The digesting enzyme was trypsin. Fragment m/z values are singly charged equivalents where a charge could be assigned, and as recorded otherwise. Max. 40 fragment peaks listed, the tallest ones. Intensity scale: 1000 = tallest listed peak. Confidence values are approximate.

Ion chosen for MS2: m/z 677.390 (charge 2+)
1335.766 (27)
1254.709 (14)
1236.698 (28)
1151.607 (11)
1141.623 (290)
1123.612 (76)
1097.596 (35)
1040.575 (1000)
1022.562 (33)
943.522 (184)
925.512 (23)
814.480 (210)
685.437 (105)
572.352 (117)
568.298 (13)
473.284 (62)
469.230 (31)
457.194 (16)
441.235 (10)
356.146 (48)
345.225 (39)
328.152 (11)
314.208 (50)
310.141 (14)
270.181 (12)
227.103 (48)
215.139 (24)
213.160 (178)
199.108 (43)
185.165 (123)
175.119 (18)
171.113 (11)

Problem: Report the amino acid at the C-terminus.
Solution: The residue is arginine (R).

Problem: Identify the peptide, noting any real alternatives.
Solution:
  VLTPEEIVQGLR 99%

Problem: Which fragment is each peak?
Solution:
1040.575,y9
1141.623,y10
814.480,y7
943.522,y8
213.160,b2
185.165,a2
572.352,y5
685.437,y6
1123.612,y10-H2O
473.284,y4
314.208,b3
356.146,internal-PEE
227.103,internal-PE
199.108,internal-TP
345.225,y3
1022.562,y9-H2O
469.230,internal-PEEI
1236.698,y11-H2O
215.139,internal-LT
925.512,y8-H2O
175.119,y1
457.194,internal-TPEE
1254.709,y11
310.141,internal-TPE-H2O
568.298,internal-PEEIV
328.152,internal-TPE
171.113,internal-GL
441.235,internal-LTPE

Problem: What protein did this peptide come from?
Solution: Importin subunit alpha (LOC113498599, A0A7E5W1T4, Trichoplusia ni), residues 62 to 73.

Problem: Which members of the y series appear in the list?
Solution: y1, y3, y4, y5, y6, y7, y8, y9, y10 and y11.

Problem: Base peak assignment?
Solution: You are looking at y9 at m/z 1040.575, which corresponds to the last 9 residues (PEEIVQGLR), charge 1+.